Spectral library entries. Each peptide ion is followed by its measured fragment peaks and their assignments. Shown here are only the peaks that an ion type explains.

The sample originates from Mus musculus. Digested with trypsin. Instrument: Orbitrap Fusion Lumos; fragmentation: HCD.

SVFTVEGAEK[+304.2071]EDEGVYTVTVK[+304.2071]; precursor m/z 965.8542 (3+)
120.0808 : 23 (F immonium)
136.0754 : 9 (Y immonium)
159.1129 : 29 (a2)
173.1287 : 7 (int(TV-28))
187.1077 : 26 (b2)
201.1233 : 11 (int(TV))
221.1286 : 7 (int(FT-28))
231.1126 : 22 (int(FT-18))
249.1233 : 17 (int(FT))
305.2143 : 14 (intact tag)
334.1759 : 11 (b3)
417.2136 : 41 (b4-18)
435.2245 : 14 (b4)
451.3202 : 100 (y1)
516.2828 : 13 (b5-18)
550.3891 : 40 (y2)
562.3524 : 7 (int(EK[+304.2071]))
651.4365 : 81 (y3)
690.4122 : 8 (int(GAEK[+304.2071]))
750.5060 : 31 (y4)
851.5543 : 30 (y5)
1014.6180 : 35 (y6)
1117.1112 : 10 (y15^2)
1170.7000 : 8 (y8)
ID confidence: confident, 99%

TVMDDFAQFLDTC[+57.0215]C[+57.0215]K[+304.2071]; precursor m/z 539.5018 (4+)
101.0710 : 15 (Q immonium)
120.0807 : 85 (F immonium)
173.1283 : 81 (a2)
201.1233 : 32 (b2)
217.0818 : 11 (int(DT))
229.1179 : 10 (int(LD))
233.1649 : 20 (int(FL-28))
261.1599 : 9 (int(FL))
305.2147 : 16 (intact tag)
306.1792 : 11 (y2^2)
362.1015 : 30 (int(MDD))
376.1862 : 11 (int(FLD))
386.1937 : 11 (y3^2)
451.3197 : 100 (y1)
562.2192 : 15 (b5)
611.3507 : 81 (y2)
691.2734 : 9 (b6-18)
709.2824 : 11 (b6)
771.3832 : 19 (y3)
872.4304 : 11 (y4)
987.4557 : 11 (y5)
ID confidence: confident, 99%

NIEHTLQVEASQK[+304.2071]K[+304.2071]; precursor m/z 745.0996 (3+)
110.0715 : 73 (H immonium)
200.1395 : 84 (a2)
228.1346 : 39 (b2)
239.1140 : 31 (int(HT))
267.1093 : 50 (int(EH))
305.2154 : 24 (intact tag)
357.1776 : 22 (b3)
442.3150 : 20 (y2^2)
451.3200 : 68 (y1)
494.2348 : 45 (b4)
549.8621 : 34 (y4^2)
577.2761 : 24 (b5-18)
585.3792 : 70 (y5^2)
595.2830 : 50 (b5)
626.3763 : 27 (y11^3)
649.9012 : 67 (y6^2)
690.3579 : 25 (b6-18)
699.4352 : 78 (y7^2)
708.3733 : 27 (b6)
754.9525 : 38 (y8-17^2)
763.4652 : 83 (y8^2)
820.0046 : 100 (y9^2)
836.4279 : 23 (b7)
870.5289 : 73 (y10^2)
935.5020 : 24 (b8)
ID confidence: confident, 99%